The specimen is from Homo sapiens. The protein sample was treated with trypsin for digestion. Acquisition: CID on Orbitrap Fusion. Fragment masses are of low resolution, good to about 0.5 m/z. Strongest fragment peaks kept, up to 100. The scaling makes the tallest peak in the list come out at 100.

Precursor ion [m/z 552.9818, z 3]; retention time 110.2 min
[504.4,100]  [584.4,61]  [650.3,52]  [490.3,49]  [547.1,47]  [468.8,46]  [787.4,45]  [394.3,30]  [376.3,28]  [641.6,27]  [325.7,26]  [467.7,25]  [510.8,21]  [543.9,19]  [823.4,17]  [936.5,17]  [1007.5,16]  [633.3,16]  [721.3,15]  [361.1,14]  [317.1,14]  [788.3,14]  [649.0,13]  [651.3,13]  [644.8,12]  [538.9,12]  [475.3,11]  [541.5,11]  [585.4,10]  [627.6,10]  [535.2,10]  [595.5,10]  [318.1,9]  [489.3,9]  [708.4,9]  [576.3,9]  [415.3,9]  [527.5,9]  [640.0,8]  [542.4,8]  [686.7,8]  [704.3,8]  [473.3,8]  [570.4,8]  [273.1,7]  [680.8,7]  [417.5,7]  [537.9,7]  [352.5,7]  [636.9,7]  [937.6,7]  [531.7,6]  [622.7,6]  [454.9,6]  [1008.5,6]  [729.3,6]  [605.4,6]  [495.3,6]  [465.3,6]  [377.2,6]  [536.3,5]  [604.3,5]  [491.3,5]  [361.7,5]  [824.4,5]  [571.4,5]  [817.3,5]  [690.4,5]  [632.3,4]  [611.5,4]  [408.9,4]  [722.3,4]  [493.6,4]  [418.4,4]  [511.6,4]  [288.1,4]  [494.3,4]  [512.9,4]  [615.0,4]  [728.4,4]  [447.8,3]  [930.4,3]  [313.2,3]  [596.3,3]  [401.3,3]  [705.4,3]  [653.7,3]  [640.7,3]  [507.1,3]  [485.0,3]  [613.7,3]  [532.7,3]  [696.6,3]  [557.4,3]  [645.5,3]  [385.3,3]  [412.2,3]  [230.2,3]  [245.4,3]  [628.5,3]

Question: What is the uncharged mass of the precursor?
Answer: The neutral mass is 1655.924 Da, from (m/z − 1.00728) × 3.

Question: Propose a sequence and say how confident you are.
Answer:
1) DRLPLLDIAC[+57.0215]NK[+229.1629]	0.99

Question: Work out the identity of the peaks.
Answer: 325.7 y3²⁺, 376.3 y1, 377.2 y1+i, 412.2 b7²⁺, 468.8 b8²⁺, 473.3 y2-NH3, 475.3 y6²⁺, 490.3 y2, 491.3 y2+i, 504.4 b9²⁺, 531.7 y7²⁺, 547.1 p-H2O³⁺, 584.4 b10²⁺, 633.3 y3-NH3, 636.9 y9²⁺, 641.6 b11²⁺, 650.3 y3, 651.3 y3+i, 704.3 y4-NH3, 705.4 y4-NH3+i, 708.4 b6, 721.3 y4, 722.3 y4+i, 817.3 y5-NH3, 823.4 b7, 824.4 b7+i, 936.5 b8, 937.6 b8+i, 1007.5 b9, 1008.5 b9+i

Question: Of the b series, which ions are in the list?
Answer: b6, b7, b8, b9, b10 and b11.

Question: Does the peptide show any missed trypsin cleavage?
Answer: 1, namely after R2.